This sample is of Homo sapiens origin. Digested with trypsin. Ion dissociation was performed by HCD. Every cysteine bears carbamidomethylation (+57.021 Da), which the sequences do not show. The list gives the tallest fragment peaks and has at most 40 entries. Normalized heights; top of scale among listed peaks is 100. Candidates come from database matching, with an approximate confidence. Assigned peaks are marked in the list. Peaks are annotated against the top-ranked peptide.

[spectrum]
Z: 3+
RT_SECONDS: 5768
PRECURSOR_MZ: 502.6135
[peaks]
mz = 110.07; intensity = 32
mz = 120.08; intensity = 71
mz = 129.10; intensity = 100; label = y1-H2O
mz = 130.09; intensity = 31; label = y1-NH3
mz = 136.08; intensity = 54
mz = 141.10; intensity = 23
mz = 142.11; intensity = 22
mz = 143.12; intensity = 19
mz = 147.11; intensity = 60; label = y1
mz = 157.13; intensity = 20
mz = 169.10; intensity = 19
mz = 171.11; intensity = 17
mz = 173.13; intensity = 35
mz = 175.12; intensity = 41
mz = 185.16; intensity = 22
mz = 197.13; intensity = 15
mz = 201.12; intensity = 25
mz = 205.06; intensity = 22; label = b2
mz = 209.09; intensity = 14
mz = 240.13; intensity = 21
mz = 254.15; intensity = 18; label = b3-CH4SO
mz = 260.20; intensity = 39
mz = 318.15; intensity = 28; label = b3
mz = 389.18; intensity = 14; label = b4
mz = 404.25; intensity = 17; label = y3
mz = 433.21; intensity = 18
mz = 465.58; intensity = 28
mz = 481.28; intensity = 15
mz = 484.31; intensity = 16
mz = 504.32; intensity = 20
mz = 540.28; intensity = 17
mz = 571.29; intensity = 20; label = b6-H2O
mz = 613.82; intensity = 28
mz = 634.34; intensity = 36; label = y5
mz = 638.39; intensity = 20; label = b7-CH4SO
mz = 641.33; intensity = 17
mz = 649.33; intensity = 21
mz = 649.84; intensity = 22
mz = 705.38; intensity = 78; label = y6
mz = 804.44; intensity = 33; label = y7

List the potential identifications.
M(+15.99)GLAISLVATEKEK
Certainty: 99%

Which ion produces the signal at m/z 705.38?
The identity of the m/z 705.38 peak is y6: the last 6 residues (ATEKEK), charge 1+.

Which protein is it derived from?
ATP-dependent RNA helicase DDX1 (DDX1, Q92499), residues 612 to 625.